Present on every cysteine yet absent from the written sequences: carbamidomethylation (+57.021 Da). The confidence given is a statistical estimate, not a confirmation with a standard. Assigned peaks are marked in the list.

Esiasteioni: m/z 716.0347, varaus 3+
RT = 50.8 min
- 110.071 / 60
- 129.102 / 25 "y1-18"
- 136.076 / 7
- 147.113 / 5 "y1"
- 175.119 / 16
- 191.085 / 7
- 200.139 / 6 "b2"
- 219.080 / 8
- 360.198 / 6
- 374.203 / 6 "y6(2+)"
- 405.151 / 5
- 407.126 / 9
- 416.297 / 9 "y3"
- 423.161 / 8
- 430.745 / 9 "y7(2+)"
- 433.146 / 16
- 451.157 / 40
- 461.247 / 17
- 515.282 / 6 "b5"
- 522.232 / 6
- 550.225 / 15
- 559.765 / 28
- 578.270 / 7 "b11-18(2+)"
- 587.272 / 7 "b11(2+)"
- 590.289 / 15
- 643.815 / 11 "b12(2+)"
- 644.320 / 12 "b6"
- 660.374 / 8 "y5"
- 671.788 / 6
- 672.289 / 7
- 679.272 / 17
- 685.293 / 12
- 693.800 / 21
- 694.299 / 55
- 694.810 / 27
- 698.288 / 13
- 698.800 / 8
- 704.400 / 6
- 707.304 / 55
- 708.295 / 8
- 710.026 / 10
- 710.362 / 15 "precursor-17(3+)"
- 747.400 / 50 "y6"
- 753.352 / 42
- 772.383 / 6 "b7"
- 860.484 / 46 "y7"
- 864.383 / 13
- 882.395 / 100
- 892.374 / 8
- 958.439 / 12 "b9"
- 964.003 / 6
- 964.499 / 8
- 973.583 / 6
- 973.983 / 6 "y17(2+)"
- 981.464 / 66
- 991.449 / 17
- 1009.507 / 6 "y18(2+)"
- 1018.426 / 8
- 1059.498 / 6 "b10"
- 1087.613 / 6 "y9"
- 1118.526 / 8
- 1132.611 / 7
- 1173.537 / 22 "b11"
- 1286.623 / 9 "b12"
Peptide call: KASEVEQGETNIISEDLRK
Confidence in the match: very strong, 99%
Modified residues: none
Chemical formula: C89H152N26O35
Calculated monoisotopic mass: 2145.0913 Da
Mass error: -4.2 ppm
Share of listed intensity explained: 27%
Cleavages seen: 13 of 18
Residues whose order the peaks leave open: S3-V5, G8-E9, E15-D16, L17-R18

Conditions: Digestion was done with trypsin. MS instrument: Orbitrap Exploris 480 | fragmentation: HCD.